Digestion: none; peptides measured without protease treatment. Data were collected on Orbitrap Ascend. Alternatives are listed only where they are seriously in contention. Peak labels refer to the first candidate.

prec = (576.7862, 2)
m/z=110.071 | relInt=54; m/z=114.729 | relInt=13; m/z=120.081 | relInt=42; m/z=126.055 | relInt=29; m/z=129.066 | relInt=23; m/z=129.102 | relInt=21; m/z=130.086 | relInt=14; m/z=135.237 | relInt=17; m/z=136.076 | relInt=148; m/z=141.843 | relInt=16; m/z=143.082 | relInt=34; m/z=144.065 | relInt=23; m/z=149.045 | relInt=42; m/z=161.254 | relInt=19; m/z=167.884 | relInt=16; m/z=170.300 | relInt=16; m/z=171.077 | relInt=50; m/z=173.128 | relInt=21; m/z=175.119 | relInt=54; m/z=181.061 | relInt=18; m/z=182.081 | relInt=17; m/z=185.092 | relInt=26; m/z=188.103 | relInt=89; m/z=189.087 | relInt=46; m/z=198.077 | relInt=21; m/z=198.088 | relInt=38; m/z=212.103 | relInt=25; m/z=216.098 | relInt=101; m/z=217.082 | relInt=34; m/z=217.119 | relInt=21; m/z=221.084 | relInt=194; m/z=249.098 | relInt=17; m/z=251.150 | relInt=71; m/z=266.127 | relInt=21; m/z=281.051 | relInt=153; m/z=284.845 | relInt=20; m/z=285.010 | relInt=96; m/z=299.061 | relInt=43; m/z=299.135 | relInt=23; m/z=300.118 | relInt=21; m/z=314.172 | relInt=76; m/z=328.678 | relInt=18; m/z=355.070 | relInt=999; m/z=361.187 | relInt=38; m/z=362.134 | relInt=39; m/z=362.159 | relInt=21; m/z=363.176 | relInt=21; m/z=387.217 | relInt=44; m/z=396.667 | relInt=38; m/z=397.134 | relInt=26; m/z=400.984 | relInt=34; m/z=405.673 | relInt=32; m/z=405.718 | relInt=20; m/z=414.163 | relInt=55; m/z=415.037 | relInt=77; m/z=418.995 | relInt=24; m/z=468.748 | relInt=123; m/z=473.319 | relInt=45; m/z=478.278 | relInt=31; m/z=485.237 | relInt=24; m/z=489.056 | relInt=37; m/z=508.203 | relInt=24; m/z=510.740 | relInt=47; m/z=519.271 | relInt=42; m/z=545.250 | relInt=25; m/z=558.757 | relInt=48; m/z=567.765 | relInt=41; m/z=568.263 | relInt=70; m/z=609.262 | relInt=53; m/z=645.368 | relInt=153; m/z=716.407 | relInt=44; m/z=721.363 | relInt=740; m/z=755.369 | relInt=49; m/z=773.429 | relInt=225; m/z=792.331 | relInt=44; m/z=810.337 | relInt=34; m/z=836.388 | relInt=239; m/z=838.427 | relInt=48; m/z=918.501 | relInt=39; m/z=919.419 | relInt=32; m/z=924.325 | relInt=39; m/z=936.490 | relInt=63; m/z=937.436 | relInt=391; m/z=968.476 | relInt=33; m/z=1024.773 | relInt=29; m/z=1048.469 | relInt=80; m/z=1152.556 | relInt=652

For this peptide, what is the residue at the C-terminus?
R (arginine).

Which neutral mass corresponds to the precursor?
Mass (neutral) 1151.558 Da, computed as (m/z − 1.00728) × 2.

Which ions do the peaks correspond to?
136.08 (immonium Y) | 175.12 (y1) | 189.09 (a2) | 217.08 (b2) | 362.13 (b3-H2O) | 387.22 (y8^2) | 468.75 (y9^2) | 473.32 (y4) | 508.20 (b5) | 519.27 (y10^2) | 645.37 (y6) | 716.41 (y7) | 773.43 (y8) | 936.49 (y9)

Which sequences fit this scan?
DTYGAGDGLKR
Confidence: confident

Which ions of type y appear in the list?
y1, y4, y6, y7, y8, y9 and y10.

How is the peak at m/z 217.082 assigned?
That's b2 at m/z 217.082, in other words the first 2 residues (DT), charge 1+.

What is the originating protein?
IQ motif and SEC7 domain-containing protein 2 (IQSEC2, Q5JU85), residues 1127 to 1137.

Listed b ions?
b2 and b5.